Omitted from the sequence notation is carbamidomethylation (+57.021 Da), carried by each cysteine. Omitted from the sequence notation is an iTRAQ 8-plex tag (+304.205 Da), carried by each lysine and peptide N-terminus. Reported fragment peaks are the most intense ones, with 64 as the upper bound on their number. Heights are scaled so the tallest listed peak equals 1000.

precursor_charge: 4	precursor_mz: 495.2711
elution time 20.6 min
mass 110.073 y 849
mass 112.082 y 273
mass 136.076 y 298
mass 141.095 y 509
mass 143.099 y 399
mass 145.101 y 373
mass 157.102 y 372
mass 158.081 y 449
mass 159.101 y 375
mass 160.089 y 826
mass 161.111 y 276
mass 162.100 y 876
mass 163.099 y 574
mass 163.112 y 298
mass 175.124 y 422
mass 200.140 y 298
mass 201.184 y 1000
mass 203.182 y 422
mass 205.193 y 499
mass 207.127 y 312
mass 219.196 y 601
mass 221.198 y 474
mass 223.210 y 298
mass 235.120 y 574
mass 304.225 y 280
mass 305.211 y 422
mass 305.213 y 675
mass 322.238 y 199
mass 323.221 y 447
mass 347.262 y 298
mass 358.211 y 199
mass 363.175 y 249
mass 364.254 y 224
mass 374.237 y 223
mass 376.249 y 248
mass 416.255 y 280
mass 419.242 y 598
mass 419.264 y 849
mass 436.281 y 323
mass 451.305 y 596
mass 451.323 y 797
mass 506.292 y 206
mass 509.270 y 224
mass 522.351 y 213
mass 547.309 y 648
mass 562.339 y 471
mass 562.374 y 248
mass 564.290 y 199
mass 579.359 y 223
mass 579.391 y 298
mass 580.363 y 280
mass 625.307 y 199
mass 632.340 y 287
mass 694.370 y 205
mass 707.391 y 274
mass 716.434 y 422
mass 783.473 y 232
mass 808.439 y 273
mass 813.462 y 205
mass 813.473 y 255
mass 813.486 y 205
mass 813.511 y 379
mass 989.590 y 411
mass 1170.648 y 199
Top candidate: NQFNLEDPHQK, very likely, 90%
PTMs: only the fixed ones
Cleavages seen: 7 of 10
Neutral mass: 1977.055 Da
Residues the ladder does not order: L5-D7, H9-Q10
Ion assignments: immonium H 110.07, tag ion 305.21, b1 419.26, y1 451.32, b2 547.31, b3 694.37, y3 716.43, b4 808.44, y4 813.49, y7 1170.65

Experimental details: Source species: Felis catus. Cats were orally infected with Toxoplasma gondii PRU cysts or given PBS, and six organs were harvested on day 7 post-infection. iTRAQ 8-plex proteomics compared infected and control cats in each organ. Conditions of this sample: time: 7 days post-infection. Protein cleavage by trypsin. Acquired on TripleTOF 5600.